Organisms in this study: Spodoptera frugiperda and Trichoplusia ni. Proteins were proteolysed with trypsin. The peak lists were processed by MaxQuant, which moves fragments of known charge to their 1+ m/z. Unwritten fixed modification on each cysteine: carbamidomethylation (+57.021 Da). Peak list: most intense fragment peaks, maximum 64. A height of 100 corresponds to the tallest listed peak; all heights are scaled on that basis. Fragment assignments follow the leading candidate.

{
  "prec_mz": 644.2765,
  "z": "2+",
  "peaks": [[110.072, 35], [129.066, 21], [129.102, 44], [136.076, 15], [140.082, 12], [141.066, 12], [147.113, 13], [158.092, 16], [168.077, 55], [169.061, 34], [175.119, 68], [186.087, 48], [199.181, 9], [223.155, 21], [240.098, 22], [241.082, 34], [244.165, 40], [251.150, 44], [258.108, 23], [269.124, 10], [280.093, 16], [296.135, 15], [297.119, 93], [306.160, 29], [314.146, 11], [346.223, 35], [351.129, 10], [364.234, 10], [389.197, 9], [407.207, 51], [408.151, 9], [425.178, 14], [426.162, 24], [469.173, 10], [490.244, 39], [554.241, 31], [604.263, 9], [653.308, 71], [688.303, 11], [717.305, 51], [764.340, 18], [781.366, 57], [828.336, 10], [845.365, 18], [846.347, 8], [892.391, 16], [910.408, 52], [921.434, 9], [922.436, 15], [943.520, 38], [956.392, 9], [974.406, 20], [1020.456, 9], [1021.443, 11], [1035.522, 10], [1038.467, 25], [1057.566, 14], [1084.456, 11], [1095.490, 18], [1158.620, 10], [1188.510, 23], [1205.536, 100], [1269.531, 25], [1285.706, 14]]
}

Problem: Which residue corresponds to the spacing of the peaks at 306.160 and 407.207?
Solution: Gap: 101.047 | Match: threonine (T) | Residue mass: 101.048

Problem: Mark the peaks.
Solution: 175.119 y1 | 306.160 y2 | 407.207 y3 | 554.241 y4 | 717.305 y5 | 845.365 y6 | 974.406 y7 | 186.087 b2 | 314.146 b3 | 389.197 y3-H2O | 490.244 y4-CH4SO | 653.308 y5-CH4SO | 781.366 y6-CH4SO | 828.336 y6-NH3 | 910.408 y7-CH4SO | 956.392 y7-H2O | 1038.467 y8-CH4SO | 1084.456 y8-H2O | 1095.490 y9-CH4SO | 168.077 b2-H2O | 169.061 b2-NH3 | 296.135 b3-H2O | 297.119 b3-NH3 | 425.178 b4-H2O | 426.162 b4-NH3 | 158.092 a2 | 136.076 immonium Y

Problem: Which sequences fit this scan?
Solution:
#1 QGQEQYM(+15.99)TMR | secure

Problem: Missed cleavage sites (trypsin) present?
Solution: It has none.

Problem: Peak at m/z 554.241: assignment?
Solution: m/z 554.241 is due to y4, that is, the last 4 residues (MTMR), charge 1+.

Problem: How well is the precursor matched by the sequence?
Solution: Theoretical m/z = 644.2765, thus error = +0.1 ppm.

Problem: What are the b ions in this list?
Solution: b2 and b3.